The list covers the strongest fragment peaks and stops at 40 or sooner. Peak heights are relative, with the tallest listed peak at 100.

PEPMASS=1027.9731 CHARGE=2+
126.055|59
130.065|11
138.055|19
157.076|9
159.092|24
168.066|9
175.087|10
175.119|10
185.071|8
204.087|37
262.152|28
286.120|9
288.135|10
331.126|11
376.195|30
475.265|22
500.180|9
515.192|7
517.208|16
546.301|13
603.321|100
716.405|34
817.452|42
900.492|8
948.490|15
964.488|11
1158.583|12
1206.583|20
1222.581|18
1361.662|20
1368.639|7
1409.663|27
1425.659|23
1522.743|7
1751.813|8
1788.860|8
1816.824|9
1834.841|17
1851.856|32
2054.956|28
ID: WTNDLGSN(hexnac)M(ox)TIGAVNSR
Probability correct: 0.50
Also possible: WTNDLGS(hexnac)NM(ox)TIGAVNSR (prob. 0.35)
Protein match: Avidin (AVD, P02701)
Taxon: Gallus gallus
Matched peaks for the leading candidate:
126.055|59 [unknown]
130.065|11 [unknown]
138.055|19 [unknown]
157.076|9 [unknown]
159.092|24 [imm(W)]
168.066|9 [unknown]
175.087|10 [unknown]
175.119|10 [y1]
185.071|8 [unknown]
204.087|37 [unknown]
262.152|28 [y2]
286.120|9 [unknown]
288.135|10 [b2]
331.126|11 [internal TND]
376.195|30 [y3]
475.265|22 [y4]
500.180|9 [b4-NH3]
515.192|7 [unknown]
517.208|16 [b4]
546.301|13 [y5]
603.321|100 [y6]
716.405|34 [y7]
817.452|42 [y8]
900.492|8 [y9-CH4SO]
948.490|15 [unknown]
964.488|11 [y9]
1158.583|12 [unknown]
1206.583|20 [unknown]
1222.581|18 [unknown]
1361.662|20 [y12-CH4SO]
1368.639|7 [y11]
1409.663|27 [unknown]
1425.659|23 [y12]
1522.743|7 [unknown]
1751.813|8 [unknown]
1788.860|8 [unknown]
1816.824|9 [unknown]
1834.841|17 [unknown]
1851.856|32 [y16-NH3]
2054.956|28 [prec]

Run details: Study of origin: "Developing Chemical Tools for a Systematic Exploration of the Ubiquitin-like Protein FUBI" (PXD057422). Sample source (organism): Homo sapiens. Sample conditions: strain: HEK293T; material: cell lysate pulldown; extract: neutravidin affinity pulldown. The proteins had been digested by trypsin. The experiment used Orbitrap Exploris 480 as its mass spectrometer. Multiply charged fragments may be listed at their singly charged m/z, since the data were charge-deconvoluted.